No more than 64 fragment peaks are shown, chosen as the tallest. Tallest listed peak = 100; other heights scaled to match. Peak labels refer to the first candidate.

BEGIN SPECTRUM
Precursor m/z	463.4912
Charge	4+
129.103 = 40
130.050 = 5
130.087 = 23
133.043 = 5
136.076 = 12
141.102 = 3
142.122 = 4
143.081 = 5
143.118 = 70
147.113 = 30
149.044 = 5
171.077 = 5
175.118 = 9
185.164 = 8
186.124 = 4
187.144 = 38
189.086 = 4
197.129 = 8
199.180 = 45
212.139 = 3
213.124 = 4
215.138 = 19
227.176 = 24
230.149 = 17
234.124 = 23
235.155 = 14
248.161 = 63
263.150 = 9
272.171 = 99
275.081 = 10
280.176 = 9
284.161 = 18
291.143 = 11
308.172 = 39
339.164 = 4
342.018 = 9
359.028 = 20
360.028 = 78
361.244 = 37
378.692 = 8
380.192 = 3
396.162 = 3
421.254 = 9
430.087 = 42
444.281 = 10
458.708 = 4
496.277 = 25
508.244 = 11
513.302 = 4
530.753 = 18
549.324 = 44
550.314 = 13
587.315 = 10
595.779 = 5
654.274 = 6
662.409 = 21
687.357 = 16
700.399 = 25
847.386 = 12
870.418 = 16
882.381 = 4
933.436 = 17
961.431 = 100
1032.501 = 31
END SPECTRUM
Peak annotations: 129.10 = y(1)-H2O | 130.09 = y(1)-NH3 | 133.04 = imm C(cam) | 143.12 = a(1) | 147.11 = y(1) | 171.08 = int. ST-H2O | 187.14 = int. TL-CO | 189.09 = int. ST | 197.13 = int. TL-H2O | 215.14 = int. TL | 230.15 = y(2)-H2O | 248.16 = y(2) | 275.08 = int. C[+57.0215]N | 280.18 = a(2) | 308.17 = b(2) | 361.24 = y(3) | 380.19 = int. HLE | 421.25 = b(3) | 444.28 = y(4)-H2O | 530.75 = b(8)++ | 549.32 = y(5) | 662.41 = y(6) | 687.36 = b(5) | 847.39 = b(6) | 933.44 = a(7) | 961.43 = b(7)
Top hit: [+57.0215]-LHLEHC[+57.0215]NVELSTLTK
Match probability: 70%
Lower-ranked matches: LH[+57.0215]LEHC[+57.0215]NVELSTLTK (prob. 5%); anything else (prob. 25%)

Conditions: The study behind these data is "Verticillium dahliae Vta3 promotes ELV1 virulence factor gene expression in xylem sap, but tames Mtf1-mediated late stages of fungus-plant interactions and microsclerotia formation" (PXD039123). Sample organism: Verticillium dahliae JR2. Conditions of this sample: strain: JR2; material: mycelium; medium: potato dextrose medium; time: 5 days growth; extract: GFP-Trap pull-down eluate. The peptides result from digestion with trypsin. Tandem mass spectra were obtained on Q Exactive HF. Fragment m/z values are singly charged equivalents where a charge could be assigned, and as recorded otherwise.